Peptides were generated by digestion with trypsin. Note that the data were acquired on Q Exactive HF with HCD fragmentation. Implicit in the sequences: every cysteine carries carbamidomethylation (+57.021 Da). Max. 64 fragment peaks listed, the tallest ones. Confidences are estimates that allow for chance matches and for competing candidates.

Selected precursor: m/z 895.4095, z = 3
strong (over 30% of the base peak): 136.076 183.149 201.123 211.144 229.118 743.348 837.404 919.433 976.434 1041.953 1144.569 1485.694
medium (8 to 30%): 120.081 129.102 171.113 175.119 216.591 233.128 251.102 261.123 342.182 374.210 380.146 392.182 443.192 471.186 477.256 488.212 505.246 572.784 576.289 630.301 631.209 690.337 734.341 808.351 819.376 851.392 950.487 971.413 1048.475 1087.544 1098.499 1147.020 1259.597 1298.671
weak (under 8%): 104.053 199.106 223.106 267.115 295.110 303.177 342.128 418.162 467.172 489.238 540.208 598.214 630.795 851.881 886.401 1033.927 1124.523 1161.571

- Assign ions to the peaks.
  m/z 104.05: immonium M
m/z 120.08: immonium F
m/z 136.08: immonium Y
m/z 175.12: y1
m/z 183.15: int(PI-CO)
m/z 201.12: a2
m/z 211.14: int(PI)
m/z 223.11: int(YS-CO)
m/z 229.12: b2
m/z 233.13: int(YP-CO)
m/z 251.10: int(YS)
m/z 261.12: int(YP)
m/z 267.12: int(MY-CO)
m/z 295.11: int(MY)
m/z 303.18: y2
m/z 342.13: int(DPE)
m/z 342.18: int(PIM)
m/z 374.21: int(YPI)
m/z 392.18: b3
m/z 489.24: b4
m/z 505.25: int(YPIM)
m/z 572.78: y9^2+
m/z 576.29: y4
m/z 630.30: y10^2+
m/z 690.34: y5
m/z 734.34: y12-H2O^2+
m/z 743.35: y12^2+
m/z 819.38: y20^3+
m/z 837.40: y6
m/z 851.39: y14^2+
m/z 950.49: y7
m/z 976.43: y16^2+
m/z 1041.95: y17^2+
m/z 1087.54: y8
m/z 1098.50: y18^2+
m/z 1144.57: y9
m/z 1147.02: y19^2+
m/z 1259.60: y10
m/z 1485.69: y12

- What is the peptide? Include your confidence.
  VEYPIMYSTDPEN[Deamidated]GHIFNCIQR, high, 99%